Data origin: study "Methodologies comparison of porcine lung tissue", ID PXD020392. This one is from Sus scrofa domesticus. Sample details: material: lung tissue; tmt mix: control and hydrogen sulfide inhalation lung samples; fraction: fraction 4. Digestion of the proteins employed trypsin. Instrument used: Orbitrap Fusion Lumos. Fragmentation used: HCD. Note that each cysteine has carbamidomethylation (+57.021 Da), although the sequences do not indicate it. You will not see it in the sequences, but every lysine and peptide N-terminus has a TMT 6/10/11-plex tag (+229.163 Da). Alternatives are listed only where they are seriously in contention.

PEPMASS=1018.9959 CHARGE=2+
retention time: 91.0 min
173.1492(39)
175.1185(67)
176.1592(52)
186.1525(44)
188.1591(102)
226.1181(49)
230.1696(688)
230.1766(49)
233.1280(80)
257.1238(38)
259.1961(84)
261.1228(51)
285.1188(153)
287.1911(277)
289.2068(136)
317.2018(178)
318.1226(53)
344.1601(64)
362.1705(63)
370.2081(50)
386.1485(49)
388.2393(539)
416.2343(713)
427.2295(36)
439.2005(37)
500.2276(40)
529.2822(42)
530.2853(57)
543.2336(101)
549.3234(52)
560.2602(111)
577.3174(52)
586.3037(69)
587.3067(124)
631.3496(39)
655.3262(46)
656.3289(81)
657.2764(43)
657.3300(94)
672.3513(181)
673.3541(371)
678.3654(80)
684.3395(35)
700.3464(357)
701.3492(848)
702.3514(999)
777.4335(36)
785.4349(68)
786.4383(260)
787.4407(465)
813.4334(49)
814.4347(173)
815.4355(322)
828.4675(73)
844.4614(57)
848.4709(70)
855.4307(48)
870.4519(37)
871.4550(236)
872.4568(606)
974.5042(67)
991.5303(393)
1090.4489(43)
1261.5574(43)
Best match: SPYTVAVGQACNPGACR - fairly confident, 90%
Modified residues: only the fixed ones | Backbone bonds with an ion: 8 of 16 | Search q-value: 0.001 | Protein: Filamin A, alpha (FLNA, A0A0B8RSX6) | Position in protein: 468-484
Explained peaks: 230.17 is cleaved tag, 317.20 is b1, 289.21 is a1, 560.26 is y5, 543.23 is y5-NH3, 678.37 is b4, 848.47 is b6, 175.12 is y1, 318.12 is y2-NH3, 549.32 is a3, 577.32 is b3, 657.28 is y6-NH3, 1090.45 is y10, 777.43 is b5